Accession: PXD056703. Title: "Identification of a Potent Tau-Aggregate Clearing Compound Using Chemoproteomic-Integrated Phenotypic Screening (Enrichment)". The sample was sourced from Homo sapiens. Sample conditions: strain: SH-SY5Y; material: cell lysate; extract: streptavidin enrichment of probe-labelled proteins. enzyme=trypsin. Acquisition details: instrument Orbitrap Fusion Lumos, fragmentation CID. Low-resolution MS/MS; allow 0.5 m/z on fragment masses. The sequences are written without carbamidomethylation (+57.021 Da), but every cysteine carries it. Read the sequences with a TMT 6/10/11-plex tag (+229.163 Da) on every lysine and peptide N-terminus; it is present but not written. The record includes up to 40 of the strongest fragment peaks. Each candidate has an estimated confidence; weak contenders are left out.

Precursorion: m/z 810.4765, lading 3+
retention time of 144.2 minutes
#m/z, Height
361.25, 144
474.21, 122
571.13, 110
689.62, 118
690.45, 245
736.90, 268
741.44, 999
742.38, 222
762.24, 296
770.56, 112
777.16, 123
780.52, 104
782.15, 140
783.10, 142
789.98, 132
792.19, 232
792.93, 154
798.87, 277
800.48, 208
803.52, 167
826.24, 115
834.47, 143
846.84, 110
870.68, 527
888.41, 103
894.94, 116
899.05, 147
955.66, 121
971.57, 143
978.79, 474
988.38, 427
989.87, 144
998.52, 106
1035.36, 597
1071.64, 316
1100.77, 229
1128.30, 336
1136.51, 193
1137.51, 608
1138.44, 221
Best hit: MLSELPALGISGIRPTYILR
Assignment confidence: strong, 90%
Calculated monoisotopic mass: 2428.4079 Da
Bond coverage: 8 of 19
Observed mass: 2428.408 Da
Fragment assignments: y19++ at 1035.36 | y16++ at 870.68 | y18++ at 978.79 | b19++ at 1128.30 | b18++ at 1071.64 | b4 at 690.45 | b5 at 803.52 | b1 at 361.25 | b7 at 971.57 | b14++ at 834.47 | b2 at 474.21